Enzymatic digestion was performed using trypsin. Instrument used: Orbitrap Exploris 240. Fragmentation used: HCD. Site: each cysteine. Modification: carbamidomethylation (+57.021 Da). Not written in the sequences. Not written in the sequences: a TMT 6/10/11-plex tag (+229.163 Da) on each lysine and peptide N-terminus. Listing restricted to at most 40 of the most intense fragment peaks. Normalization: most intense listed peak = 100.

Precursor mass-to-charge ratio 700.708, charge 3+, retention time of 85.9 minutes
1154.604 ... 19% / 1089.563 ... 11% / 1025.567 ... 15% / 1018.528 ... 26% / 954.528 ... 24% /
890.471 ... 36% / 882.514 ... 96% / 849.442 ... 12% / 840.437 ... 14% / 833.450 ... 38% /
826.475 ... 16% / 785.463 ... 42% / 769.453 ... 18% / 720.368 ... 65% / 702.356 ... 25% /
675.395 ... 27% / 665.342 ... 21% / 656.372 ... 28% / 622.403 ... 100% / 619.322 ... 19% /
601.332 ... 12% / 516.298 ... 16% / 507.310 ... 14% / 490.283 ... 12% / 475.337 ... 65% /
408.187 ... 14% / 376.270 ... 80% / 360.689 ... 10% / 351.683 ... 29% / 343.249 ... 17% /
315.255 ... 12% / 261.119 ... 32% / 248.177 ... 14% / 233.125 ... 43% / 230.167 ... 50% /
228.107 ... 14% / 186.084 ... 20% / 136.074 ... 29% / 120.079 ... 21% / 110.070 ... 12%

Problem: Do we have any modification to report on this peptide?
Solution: Yep: oxidation on M2.

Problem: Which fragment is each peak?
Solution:
m/z 376.27: y1
m/z 475.34: y2
m/z 622.40: y3
m/z 785.46: y4
m/z 882.51: y5
m/z 343.25: b1
m/z 490.28: b2
m/z 619.32: b3
m/z 720.37: b4
m/z 833.45: b5
m/z 890.47: b6
m/z 1018.53: b7
m/z 1089.56: b8
m/z 656.37: b4-CH4SO
m/z 702.36: b4-H2O
m/z 769.45: b5-CH4SO
m/z 826.48: b6-CH4SO
m/z 954.53: b7-CH4SO
m/z 1025.57: b8-CH4SO
m/z 1154.60: b9-CH4SO
m/z 315.26: a1
m/z 186.08: internal GQ
m/z 233.13: internal PY-CO
m/z 261.12: internal PY
m/z 408.19: internal PYF
m/z 120.08: Imm-F
m/z 136.07: Imm-Y
m/z 230.17: tag ion

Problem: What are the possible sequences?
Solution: {"LM(ox)ETLGQAEPYFVK": "99%"}

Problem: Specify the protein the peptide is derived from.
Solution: Unconventional myosin-IXa (Myo9a, Q8C170), residues 902 to 915.

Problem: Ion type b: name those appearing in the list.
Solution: b1, b2, b3, b4, b5, b6, b7 and b8.

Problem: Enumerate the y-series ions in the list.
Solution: y1, y2, y3, y4 and y5.